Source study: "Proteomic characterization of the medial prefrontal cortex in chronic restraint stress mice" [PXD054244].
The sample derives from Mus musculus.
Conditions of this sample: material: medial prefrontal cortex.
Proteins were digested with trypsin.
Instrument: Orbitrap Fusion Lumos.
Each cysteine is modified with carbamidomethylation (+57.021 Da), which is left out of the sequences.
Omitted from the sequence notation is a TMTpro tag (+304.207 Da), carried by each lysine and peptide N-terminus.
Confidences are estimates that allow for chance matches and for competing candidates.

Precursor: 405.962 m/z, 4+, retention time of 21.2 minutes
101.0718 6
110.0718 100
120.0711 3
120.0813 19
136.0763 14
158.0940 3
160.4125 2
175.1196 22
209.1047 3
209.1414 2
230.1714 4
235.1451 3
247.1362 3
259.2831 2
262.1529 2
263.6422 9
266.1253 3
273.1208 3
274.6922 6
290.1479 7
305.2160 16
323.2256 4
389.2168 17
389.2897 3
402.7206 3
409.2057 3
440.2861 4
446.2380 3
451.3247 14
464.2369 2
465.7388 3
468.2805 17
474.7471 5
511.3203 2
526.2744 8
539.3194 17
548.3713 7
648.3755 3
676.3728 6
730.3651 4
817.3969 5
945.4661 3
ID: YAHQSGFHVDR (0.99)
Mods: only the fixed ones
Formula: C66[13C]7H106N20[15N]2O20
Calculated monoisotopic mass: 1619.8129 Da
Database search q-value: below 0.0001
Protein: Isoleucine--tRNA ligase, cytoplasmic (Iars1, Q8BU30)
Residues: 71-81
Matched peaks:
  110.0718 immonium H
  175.1196 y1
  120.0813 immonium F
  468.2805 b1
  539.3194 b2
  389.2168 y3
  305.2160 cleaved tag
  136.0763 immonium Y
  263.6422 y4++
  526.2744 y4
  290.1479 y2
  101.0718 immonium Q
  676.3728 b3
  817.3969 y7
  474.7471 b6++
  730.3651 y6
  440.2861 a1
  209.1047 internal-AH
  273.1208 y2-NH3
  158.0940 y1-NH3
  945.4661 y8
  446.2380 b5++
  465.7388 b6-H2O++
  402.7206 b4++
  648.3755 a3
  409.2057 y7++
  266.1253 internal-HQ
  511.3203 a2